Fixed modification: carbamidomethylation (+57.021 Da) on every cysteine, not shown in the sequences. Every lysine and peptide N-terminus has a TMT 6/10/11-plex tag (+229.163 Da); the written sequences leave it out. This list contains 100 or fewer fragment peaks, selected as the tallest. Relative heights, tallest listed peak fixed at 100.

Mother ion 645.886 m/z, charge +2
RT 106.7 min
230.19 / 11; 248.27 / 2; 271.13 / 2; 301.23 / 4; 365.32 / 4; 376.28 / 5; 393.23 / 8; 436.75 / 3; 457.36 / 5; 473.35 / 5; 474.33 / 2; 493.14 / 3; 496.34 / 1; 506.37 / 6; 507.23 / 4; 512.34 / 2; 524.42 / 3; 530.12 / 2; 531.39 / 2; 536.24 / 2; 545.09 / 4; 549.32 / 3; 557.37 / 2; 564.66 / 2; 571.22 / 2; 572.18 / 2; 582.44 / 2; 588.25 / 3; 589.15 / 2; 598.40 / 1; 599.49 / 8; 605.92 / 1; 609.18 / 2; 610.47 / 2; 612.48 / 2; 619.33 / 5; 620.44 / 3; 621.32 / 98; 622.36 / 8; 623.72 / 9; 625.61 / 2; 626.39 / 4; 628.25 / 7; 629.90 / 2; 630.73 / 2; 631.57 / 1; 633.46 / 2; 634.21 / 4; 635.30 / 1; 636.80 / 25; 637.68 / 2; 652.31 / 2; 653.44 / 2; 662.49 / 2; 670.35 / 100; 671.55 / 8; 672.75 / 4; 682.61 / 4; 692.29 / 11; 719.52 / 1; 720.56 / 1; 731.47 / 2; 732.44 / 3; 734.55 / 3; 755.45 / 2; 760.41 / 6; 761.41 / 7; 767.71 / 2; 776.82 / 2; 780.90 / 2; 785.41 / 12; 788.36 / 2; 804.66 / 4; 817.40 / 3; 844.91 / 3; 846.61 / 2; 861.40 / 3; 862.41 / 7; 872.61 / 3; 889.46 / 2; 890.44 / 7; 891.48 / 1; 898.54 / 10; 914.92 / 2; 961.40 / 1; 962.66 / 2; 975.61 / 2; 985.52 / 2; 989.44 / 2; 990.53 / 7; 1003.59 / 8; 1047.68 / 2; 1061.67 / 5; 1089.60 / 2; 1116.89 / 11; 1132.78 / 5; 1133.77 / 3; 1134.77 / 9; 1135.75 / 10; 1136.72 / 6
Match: YLDAPTILR (99%)
Modified residues: only the fixed ones; Chemical formula: C57[13C]4H100N13[15N]O16; Share of listed intensity explained: 54%; Bond coverage: 6 of 8; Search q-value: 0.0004; Protein match: Zinc finger Sec23/Sec24-type domain-containing protein (PAPYR_10140, A0ABQ8UBK7); Residues: 708-716
Ion assignments: a1 (365.32), b1 (393.23), b2 (506.37), y5 (599.49), b3 (621.32), b3 isotope (622.36), parent-H2O^2+ (636.80), y6-NH3 (653.44), y6 (670.35), b4 (692.29), a5 (761.41), y7 (785.41), b6 (890.44), b6 isotope (891.48), y8 (898.54), b7-H2O (985.52), b7 (1003.59)

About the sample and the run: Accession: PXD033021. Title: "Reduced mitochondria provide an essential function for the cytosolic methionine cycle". The biological material was derived from Paratrimastix pyriformis. Sample conditions: material: cells; tmt channels: differential centrifugation subcellular fractions (LOPIT). Proteins were subjected to digestion with trypsin. Mass spectrometer: Orbitrap Fusion. Fragmentation method: CID. Fragment masses are of low resolution, good to about 0.5 m/z.